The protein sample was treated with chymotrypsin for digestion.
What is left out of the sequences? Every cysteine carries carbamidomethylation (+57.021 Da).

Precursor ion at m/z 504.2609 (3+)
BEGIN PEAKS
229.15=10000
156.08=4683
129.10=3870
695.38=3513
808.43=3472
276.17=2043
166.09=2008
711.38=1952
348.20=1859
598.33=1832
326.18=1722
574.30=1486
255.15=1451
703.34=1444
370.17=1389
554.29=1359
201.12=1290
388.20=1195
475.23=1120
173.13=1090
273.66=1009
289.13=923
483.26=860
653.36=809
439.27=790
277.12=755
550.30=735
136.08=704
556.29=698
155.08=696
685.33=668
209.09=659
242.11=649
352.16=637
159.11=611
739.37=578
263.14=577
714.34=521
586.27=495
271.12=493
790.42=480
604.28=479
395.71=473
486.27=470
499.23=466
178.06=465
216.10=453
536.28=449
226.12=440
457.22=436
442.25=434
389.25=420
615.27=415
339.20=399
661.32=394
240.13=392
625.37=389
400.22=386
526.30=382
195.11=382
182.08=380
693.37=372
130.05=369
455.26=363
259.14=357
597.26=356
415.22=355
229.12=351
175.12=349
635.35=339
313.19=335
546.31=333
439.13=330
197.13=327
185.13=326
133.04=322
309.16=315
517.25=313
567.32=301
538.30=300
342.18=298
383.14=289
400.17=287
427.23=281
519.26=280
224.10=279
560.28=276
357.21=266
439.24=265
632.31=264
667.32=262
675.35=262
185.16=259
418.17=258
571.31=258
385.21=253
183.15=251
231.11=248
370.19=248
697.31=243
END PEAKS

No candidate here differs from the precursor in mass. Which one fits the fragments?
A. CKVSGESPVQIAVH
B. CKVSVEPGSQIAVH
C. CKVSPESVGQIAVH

Candidate B.

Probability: 98%
Fragment assignments:
156.08: y_1
255.15: y_2
326.18: y_3
439.27: y_4
567.32: y_5
711.38: y_7
808.43: y_8
289.13: b_2
388.20: b_3
475.23: b_4
574.30: b_5
703.34: b_6
550.30: y_5-NH3
693.37: y_7-H2O
790.42: y_8-H2O
395.71: y_8-H2O++
271.12: b_2-H2O
370.19: b_3-H2O
457.22: b_4-H2O
556.29: b_5-H2O
685.33: b_6-H2O
133.04: a_1
546.31: a_5
675.35: a_6
224.10: PGS-H2O internal
242.11: PGS internal
313.19: QIA internal
370.17: PGSQ internal
400.22: SQIA internal
415.22: VSVE internal
483.26: PGSQI internal
554.29: PGSQIA internal